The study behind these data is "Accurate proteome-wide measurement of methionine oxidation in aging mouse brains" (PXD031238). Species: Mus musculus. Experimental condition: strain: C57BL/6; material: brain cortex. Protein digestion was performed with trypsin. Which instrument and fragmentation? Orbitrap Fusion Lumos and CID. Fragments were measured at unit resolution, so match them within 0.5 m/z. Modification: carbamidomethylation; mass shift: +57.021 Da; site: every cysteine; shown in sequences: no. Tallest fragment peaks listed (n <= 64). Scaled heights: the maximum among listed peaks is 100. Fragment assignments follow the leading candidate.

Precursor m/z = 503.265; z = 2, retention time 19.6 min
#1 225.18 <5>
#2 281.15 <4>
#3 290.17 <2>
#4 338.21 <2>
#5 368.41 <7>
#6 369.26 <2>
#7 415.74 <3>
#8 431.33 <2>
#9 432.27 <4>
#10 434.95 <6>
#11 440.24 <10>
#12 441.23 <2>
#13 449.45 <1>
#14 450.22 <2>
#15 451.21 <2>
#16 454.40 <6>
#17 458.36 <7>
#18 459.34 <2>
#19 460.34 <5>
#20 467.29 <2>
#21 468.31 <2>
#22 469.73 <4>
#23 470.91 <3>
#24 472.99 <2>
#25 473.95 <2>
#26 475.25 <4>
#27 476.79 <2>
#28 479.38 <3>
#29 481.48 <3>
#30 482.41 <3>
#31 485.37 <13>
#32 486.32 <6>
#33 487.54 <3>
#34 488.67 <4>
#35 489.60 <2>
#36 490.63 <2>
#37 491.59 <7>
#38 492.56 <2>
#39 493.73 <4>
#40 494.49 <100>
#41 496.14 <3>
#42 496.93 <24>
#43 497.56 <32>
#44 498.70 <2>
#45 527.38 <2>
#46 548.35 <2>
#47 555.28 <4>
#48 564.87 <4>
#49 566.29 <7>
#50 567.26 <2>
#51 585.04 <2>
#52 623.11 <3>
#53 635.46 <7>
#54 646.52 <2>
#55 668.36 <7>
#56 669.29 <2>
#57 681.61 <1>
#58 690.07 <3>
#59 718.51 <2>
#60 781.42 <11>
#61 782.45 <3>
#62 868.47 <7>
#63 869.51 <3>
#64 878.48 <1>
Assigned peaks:
m/z 494.49: prec-H2O++
m/z 781.42: y7
m/z 440.24: y4
m/z 868.47: y8
m/z 566.29: b5
m/z 668.36: y6
m/z 225.18: b2
m/z 555.28: y5
m/z 782.45: y7 iso1
m/z 869.51: y8 iso1
m/z 441.23: y4 iso1
m/z 338.21: b3
m/z 669.29: y6 iso1
m/z 451.21: b4
m/z 567.26: b5 iso1
Possible sequences:
- HSILDAHGR | confident, 99%
Monoisotopic mass: 1004.5152 Da | Matched intensity: 44% | Cleavages seen: 5 of 8 | Precursor neutral mass: 1004.515 Da